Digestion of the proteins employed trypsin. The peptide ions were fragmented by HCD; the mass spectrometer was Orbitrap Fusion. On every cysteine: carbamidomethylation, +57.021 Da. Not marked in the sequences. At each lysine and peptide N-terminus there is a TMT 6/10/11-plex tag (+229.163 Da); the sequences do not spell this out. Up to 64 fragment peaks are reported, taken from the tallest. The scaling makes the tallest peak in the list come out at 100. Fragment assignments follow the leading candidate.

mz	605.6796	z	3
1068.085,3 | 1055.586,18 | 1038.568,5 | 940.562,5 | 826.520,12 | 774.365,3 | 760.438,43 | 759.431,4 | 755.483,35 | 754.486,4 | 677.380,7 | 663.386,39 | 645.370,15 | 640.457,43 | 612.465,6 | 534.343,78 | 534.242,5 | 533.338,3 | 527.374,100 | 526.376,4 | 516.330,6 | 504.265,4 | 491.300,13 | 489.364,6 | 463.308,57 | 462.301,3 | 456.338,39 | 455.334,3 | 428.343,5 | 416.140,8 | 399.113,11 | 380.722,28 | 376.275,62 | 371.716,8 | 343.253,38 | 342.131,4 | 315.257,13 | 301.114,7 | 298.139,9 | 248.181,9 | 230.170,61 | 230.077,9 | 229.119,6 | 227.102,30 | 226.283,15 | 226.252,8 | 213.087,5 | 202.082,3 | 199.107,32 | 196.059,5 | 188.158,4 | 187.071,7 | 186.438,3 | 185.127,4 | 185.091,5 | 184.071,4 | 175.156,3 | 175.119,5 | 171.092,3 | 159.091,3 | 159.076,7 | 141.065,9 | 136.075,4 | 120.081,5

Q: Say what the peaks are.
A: 376.275 y1+ +K, 463.308 y2+ +S, 534.343 y3+ +A, 663.386 y4+ +E, 760.438 y5+ +P, 380.722 y5++, 343.253 b1+ +L, 456.338 b2+ +I, 527.374 b3+ +A, 640.457 b4+ +I, 755.483 b5+ +N[Deamidated], 826.520 b6+ +A, 940.562 b7+ +N, 1055.586 b8+ +D, 516.330 y3-H2O+, 645.370 y4-H2O+, 371.716 y5-H2O++, 1038.568 b8-NH3+, 315.257 a1+, 428.343 a2+, 612.465 a4+, 141.065 int AS-H2O, 159.076 int AS, 185.091 int DP-CO, 185.127 int IA, 187.071 int N[Deamidated]A, 199.107 int PE-CO, 202.082 int ND-CO, 213.087 int DP, 227.102 int PE, 229.119 int IN[Deamidated], 230.077 int ND, 298.139 int PEA, 301.114 int N[Deamidated]AN, 342.131 int DPE, 416.140 int N[Deamidated]AND, 230.170 whole tag

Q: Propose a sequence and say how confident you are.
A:
1. LIAIN[Deamidated]ANDPEASK, 99%

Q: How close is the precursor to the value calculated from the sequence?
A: The calculated m/z is 605.6803, so the error is -1.2 ppm.

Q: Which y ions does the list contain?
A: y1, y2, y3, y4 and y5.

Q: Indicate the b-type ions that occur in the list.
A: b1, b2, b3, b4, b5, b6, b7 and b8.